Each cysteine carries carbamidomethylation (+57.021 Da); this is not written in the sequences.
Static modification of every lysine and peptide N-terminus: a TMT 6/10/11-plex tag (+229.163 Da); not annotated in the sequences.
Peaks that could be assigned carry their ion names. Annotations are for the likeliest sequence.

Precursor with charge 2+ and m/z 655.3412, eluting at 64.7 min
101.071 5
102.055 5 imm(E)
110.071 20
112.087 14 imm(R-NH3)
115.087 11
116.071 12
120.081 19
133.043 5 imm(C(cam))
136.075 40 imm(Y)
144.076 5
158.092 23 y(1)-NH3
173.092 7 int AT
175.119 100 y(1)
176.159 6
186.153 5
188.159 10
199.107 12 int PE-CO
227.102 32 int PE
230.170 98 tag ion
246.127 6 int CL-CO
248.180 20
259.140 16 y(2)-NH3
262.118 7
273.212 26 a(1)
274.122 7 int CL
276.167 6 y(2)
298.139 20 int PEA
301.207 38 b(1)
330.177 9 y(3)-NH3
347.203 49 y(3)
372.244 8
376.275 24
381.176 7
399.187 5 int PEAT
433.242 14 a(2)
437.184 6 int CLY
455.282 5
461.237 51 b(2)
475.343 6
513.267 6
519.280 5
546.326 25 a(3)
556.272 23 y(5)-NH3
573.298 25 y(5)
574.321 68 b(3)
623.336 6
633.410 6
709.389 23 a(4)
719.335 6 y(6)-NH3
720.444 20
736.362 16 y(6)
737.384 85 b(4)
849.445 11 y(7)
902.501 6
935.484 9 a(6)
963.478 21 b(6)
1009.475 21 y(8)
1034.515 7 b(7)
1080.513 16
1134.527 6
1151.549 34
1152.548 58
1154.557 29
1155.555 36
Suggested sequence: ACLYPEATR
How sure: very high
Mods: only the fixed ones | Molecular formula: C54[13C]4H93N14[15N]O17S | Calculated monoisotopic mass: 1308.6699 Da | Matched intensity: 70% | Bonds covered: 7 of 8 | Observed mass: 1308.668 Da | Order not shown by the fragments: P5-E6

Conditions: This sample is of Mus musculus origin. The peptides result from digestion with trypsin. The peptide ions were fragmented by HCD; the mass spectrometer was Q Exactive.